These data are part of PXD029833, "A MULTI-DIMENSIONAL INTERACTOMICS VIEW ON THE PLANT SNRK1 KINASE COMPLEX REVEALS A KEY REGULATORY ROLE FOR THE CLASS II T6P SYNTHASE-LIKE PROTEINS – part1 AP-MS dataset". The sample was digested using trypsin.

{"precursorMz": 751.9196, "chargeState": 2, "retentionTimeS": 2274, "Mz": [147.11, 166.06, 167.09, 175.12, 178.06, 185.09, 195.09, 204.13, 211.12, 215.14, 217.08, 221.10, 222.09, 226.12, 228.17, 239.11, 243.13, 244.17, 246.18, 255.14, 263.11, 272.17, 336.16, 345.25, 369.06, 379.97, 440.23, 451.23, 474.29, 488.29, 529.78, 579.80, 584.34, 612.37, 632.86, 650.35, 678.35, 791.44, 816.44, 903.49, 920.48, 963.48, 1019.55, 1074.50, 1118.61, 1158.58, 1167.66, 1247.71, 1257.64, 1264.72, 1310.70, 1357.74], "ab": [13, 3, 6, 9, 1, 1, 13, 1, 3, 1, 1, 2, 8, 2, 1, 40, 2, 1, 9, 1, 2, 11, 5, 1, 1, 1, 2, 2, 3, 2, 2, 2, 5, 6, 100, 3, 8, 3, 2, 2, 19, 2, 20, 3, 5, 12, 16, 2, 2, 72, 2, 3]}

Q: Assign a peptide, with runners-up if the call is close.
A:
1. THPPQQNLIEVVK (confidence 99%)

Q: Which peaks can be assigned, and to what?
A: 632.86 y11 2+, 1264.72 y11, 239.11 b2, 1167.66 y10, 147.11 y1, 1158.58 b10, 246.18 y2, 678.35 internal-PPQQNL, 584.34 y10 2+, 336.16 b3, 474.29 y4, 211.12 a2, 226.12 internal-PQ, 1257.64 b11, 451.23 internal-PPQQ, 243.13 internal-IE, 221.10 b2-H2O, 579.80 b10 2+, 228.17 y2-H2O, 215.14 internal-IE-CO, 345.25 y3

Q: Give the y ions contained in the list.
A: y1, y2, y3, y4, y10 and y11.